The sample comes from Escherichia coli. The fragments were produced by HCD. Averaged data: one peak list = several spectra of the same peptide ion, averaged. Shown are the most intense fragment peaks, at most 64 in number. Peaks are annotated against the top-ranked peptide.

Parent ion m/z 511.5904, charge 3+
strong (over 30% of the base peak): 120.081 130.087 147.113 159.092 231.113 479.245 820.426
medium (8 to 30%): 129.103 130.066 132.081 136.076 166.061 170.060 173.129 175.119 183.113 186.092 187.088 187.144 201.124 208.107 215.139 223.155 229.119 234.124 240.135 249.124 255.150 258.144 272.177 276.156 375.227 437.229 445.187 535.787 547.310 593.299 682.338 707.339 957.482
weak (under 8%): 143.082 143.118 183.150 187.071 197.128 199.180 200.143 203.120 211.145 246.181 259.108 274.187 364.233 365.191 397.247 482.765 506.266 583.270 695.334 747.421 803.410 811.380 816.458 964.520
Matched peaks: 147.113 y1; 276.156 y2; 375.227 y3; 506.266 y4; 593.299 y5; 707.339 y6; 820.426 y7; 957.482 y8; 479.245 y8^2+; 535.787 y9^2+; 129.103 y1-H2O; 130.087 y1-NH3; 258.144 y2-H2O; 259.108 b2-H2O; 445.187 b3-H2O; 695.334 b5-H2O; 249.124 a2; 201.124 internal VE-CO; 203.120 internal MV-CO; 229.119 internal VE; 231.113 internal MV; 364.233 internal LHI; 365.191 internal HIN; 437.229 internal WLH; 120.081 F immonium; 159.092 W immonium
Call: EFWLHINSMVEK
Conf.: 99%
Mods: none | Chemical formula: C71H105N17O19S | Share of listed intensity explained: 65% | Bond coverage: 9 of 11 | Source protein: Probable multidrug ABC transporter ATP-binding protein YbhF (ybhF, P0A9U1) | Location: 498-509 | Taxon: Escherichia coli | Order taken from the database: E1-W3